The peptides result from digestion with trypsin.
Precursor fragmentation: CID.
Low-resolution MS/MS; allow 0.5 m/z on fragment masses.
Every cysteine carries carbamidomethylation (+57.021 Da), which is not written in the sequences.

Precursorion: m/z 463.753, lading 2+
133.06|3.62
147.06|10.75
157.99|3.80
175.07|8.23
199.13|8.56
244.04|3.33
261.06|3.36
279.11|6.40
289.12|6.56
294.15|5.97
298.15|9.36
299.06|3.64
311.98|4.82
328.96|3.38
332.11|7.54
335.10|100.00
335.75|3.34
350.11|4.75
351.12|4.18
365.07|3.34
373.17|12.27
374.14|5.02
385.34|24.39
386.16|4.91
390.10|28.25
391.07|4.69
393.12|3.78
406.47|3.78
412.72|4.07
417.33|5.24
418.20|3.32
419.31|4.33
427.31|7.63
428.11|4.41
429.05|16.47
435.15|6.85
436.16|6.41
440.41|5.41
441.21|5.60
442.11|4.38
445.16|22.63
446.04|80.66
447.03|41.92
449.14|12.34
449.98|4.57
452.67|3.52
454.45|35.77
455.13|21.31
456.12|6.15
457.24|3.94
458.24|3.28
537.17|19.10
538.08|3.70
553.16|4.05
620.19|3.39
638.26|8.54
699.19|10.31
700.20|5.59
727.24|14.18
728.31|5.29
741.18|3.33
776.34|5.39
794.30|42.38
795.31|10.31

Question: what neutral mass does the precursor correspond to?
Computed: 925.491 Da. Method: (m/z − 1.00728) × 2.

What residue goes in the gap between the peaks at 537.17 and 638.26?
Spacing 101.09 -> threonine (T), residue mass 101.05.

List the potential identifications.
ILFYTGVN, probability 0.95

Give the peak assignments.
{"133.06": "y1", "289.12": "y3", "390.10": "y4", "553.16": "y5", "537.17": "b4", "638.26": "b5", "794.30": "b7", "373.17": "y4-NH3", "620.19": "b5-H2O", "776.34": "b7-H2O", "199.13": "a2", "454.45": "prec-H2O²⁺", "391.07": "y4 isotope", "538.08": "b4 isotope"}

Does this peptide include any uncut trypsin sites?
No, none.